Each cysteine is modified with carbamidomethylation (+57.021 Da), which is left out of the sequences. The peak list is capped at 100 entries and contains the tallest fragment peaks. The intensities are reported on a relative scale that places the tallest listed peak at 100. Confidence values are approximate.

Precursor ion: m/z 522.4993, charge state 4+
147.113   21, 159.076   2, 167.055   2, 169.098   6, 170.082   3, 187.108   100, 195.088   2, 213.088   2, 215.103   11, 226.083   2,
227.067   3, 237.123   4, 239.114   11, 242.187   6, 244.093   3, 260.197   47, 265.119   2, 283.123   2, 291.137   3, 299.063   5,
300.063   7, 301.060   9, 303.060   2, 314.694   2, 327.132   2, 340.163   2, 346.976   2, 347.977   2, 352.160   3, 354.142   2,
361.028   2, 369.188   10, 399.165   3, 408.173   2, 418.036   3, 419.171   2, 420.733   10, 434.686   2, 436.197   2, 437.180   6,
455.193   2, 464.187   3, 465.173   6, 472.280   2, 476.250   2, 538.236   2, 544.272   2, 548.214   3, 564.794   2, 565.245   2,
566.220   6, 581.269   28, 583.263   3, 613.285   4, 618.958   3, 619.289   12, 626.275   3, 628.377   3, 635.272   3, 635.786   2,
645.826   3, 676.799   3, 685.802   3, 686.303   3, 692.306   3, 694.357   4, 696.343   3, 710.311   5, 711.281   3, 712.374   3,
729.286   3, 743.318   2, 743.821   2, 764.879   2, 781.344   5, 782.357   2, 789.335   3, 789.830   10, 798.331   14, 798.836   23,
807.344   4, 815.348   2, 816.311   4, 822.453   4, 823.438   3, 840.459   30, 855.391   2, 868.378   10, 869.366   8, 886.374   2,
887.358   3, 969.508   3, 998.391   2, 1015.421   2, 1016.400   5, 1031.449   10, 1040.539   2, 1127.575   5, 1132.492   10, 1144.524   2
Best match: DVQDTHTYSAEPDRPDIK (prob. 0.99)
Calculated mass: 2085.9603 Da; Precursor error: +3.7 ppm; Matched intensity: 53%; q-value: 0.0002; Order taken from the database: D1-V2, Q3-T5, P12-D13, P15-D16
Annotation: 187.108 a2; 260.197 y2; 840.459 y7; 581.269 internal PDRPD; 147.113 y1; 239.114 internal TH; 215.103 b2; 420.733 y7²⁺; 369.188 internal PDR; 242.187 y2-H2O; 1127.575 y10; 237.123 internal TY-CO; 822.453 y7-H2O; 694.357 internal PDRPDI; 696.343 y12²⁺; 823.438 y7-NH3; 645.826 y11²⁺; 244.093 internal QD; 628.377 y5; 969.508 y8; 1040.539 y9; 340.163 internal THT; 472.280 y4; 213.088 internal PD; 354.142 internal DTH; 265.119 internal TY; 764.879 y13²⁺; 314.694 y5²⁺; 455.193 internal DTHT; 476.250 y8-H2O²⁺; 159.076 internal SA

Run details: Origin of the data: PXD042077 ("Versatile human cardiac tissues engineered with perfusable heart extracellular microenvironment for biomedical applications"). Sample: Sus scrofa domesticus. Sample conditions: material: decellularized heart extracellular matrix hydrogel. Cleavage enzyme: trypsin. MS instrument: Q Exactive HF | fragmentation: HCD.